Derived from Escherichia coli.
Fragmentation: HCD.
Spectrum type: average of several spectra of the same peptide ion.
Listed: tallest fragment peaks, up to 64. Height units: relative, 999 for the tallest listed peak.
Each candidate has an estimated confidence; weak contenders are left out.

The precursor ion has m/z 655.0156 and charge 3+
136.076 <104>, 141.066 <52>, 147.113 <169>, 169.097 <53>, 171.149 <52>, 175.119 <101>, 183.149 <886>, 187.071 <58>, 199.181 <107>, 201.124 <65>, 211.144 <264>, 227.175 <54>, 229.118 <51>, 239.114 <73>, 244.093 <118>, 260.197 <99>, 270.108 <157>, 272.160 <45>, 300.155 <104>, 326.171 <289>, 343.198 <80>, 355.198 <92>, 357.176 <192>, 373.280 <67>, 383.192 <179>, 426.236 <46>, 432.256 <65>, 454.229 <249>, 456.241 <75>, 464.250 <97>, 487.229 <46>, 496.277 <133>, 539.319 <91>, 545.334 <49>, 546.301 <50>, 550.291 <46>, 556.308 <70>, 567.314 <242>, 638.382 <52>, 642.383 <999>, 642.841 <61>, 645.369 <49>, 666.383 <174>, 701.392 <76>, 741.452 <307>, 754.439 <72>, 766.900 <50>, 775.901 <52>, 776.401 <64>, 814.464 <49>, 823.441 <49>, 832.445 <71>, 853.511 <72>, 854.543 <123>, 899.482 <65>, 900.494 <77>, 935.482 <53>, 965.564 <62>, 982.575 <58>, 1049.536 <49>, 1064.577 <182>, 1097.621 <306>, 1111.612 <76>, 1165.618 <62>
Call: ADILTFHTPLFKDGPYK (fairly high)
PTMs: none
Calculated monoisotopic mass: 1962.0251 Da
Explained intensity: 17%
From protein: Erythronate-4-phosphate dehydrogenase (pdxB, P05459)
Species: Escherichia coli
Stretches of unproven order: A1-D2, T5-H7, P9-D13, G14-Y16
Peak annotations: 136.076 -> immonium Y | 147.113 -> y1 | 187.071 -> b2 | 272.160 -> a3 | 300.155 -> b3 | 464.250 -> y4 | 496.277 -> b5-H2O | 546.301 -> b10-H2O²⁺ | 642.841 -> y11-H2O²⁺ | 766.900 -> y13-H2O²⁺ | 775.901 -> y13²⁺ | 776.401 -> y13²⁺+i | 823.441 -> y14-H2O²⁺ | 832.445 -> y14²⁺ | 1064.577 -> y9 | 1165.618 -> y10